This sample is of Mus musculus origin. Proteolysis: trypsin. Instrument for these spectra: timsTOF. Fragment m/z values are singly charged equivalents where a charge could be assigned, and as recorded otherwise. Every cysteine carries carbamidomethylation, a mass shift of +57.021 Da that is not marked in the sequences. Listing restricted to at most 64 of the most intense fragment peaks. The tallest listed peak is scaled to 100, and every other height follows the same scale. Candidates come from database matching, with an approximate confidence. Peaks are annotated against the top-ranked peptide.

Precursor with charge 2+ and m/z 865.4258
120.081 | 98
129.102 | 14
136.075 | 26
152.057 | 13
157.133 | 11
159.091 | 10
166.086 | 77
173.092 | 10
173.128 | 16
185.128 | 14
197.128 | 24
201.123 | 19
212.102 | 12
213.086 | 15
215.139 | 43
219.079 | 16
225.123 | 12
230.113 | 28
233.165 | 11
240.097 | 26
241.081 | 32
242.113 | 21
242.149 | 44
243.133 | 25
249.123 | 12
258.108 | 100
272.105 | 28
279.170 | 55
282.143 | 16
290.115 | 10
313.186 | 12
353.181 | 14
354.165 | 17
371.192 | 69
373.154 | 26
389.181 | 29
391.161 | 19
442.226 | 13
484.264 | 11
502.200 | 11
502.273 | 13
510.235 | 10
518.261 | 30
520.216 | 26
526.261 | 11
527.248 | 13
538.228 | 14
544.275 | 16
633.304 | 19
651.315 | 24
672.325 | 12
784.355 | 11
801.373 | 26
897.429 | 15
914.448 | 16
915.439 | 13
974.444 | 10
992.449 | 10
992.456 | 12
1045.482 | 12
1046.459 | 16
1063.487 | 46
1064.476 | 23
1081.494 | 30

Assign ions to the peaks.
166.086 (y(1)); 279.170 (y(2)); 219.079 (b(2)); 290.115 (b(3)); 391.161 (b(4)); 538.228 (b(5)); 651.315 (b(6)); 1081.494 (b(11)); 518.261 (y(4)-H2O); 272.105 (b(3)-H2O); 373.154 (b(4)-H2O); 520.216 (b(5)-H2O); 633.304 (b(6)-H2O); 992.449 (b(10)-H2O); 1063.487 (b(11)-H2O); 1064.476 (b(11)-NH3); 510.235 (a(5)); 313.186 (int(AIQ)); 353.181 (int(IQE-H2O)); 371.192 (int(IQE)); 442.226 (int(AIQE)); 120.081 (imm(F))

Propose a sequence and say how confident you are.
MSATFIGNSTAIQELF (secure)

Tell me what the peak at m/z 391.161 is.
The ion observed at m/z 391.161 is b(4). It represents the first 4 residues (MSAT), charge 1+.

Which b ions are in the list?
b2, b3, b4, b5, b6 and b11.